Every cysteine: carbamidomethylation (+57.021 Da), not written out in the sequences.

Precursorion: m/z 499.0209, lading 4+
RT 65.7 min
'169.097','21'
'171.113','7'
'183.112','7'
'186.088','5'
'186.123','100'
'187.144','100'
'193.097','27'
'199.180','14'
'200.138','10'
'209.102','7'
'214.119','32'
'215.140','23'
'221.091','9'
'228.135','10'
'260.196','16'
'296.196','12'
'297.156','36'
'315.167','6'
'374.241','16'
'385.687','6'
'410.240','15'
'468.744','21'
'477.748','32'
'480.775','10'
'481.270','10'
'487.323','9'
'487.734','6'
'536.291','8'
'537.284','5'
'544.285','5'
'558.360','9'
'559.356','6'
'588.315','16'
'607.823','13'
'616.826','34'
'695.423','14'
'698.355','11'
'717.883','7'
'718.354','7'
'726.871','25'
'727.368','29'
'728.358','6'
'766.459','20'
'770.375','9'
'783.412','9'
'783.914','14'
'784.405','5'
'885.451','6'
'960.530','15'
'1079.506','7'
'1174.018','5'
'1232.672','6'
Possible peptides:
  NVTIIGYGSQGHAHALNLK: 0.99
Modifications: none
Theoretical neutral mass: 1992.0541 Da
Backbone bonds with an ion: 14 of 18
Protein: Ketol-acid reductoisomerase (NADP(+)) (ilvC, Q1LPX7)
Species: Cupriavidus metallidurans
Order taken from the database: N1-V2, S9-Q10, G11-H12, L18-K19
Labelled peaks:
171.113 → int IG
186.088 → int QG
186.123 → a2
187.144 → int TI-CO
193.097 → int GY-CO
200.138 → int LN-CO
209.102 → int HA
214.119 → b2
215.140 → int TI
221.091 → int GY
228.135 → int LN
260.196 → y2
297.156 → b3-H2O
315.167 → b3
374.241 → y3
410.240 → b4-H2O
480.775 → y9^2
487.323 → y4
536.291 → y10-NH3^2
558.360 → y5
588.315 → y11^2
607.823 → y12-H2O^2
616.826 → y12^2
695.423 → y6
698.355 → y13^2
718.354 → b14^2
726.871 → y14^2
727.368 → y14^2 iso1
766.459 → y7
783.412 → y15^2
783.914 → y15^2 iso1
960.530 → y9
1232.672 → y12

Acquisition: Material from Cupriavidus metallidurans CH34 was analysed. Sample details: medium: Tris-buffered mineral salt medium with sodium gluconate. Proteins were cut into peptides with trypsin. Spectra were acquired by HCD fragmentation; the instrument was Orbitrap Exploris 480.